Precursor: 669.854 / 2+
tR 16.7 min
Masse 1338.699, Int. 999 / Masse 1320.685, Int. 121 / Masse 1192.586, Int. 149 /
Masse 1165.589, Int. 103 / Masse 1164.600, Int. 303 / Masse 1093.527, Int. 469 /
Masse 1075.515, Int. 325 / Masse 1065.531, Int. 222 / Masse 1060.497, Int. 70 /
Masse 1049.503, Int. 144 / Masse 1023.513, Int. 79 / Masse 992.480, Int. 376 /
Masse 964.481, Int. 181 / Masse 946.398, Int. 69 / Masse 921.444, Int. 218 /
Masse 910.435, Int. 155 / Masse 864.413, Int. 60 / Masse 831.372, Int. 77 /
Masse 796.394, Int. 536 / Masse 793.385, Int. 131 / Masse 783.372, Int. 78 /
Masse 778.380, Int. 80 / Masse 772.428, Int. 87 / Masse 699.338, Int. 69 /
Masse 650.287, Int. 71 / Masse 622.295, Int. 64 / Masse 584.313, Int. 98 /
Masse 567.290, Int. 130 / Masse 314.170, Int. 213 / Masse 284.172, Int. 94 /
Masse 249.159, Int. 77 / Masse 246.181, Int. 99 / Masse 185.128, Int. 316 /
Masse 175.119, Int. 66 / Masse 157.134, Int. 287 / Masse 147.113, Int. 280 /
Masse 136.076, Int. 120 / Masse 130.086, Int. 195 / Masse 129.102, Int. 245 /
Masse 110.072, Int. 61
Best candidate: [Gln->pyro-Glu]-QEIGRPEAGATVK
Probability: 0.99
Molecular formula: C57H95N17O20; Intensity explained: 59%; Bond coverage: 7 of 12; Protein match: Heterogeneous nuclear ribonucleoprotein A1, A2/B1 homolog isoform X1 (552027, A0A7M7GPH2); Location: 96-108; Neutral mass: 1337.693 Da; Stretches of unproven order: Q1-R5, P6-E7
Assignments: 147.113: y1, 246.181: y2, 772.428: y8, 567.290: b5, 793.385: b7, 864.413: b8, 921.444: b9, 992.480: b10, 1093.527: b11, 1192.586: b12, 129.102: y1-H2O, 130.086: y1-NH3, 1075.515: b11-H2O, 964.481: a10, 1065.531: a11, 1164.600: a12, 1338.699: precursor

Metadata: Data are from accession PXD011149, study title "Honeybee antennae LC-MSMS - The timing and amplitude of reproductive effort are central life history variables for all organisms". This one is from Apis mellifera. Peptides were generated by digestion with trypsin. Spectra were acquired on Q Exactive.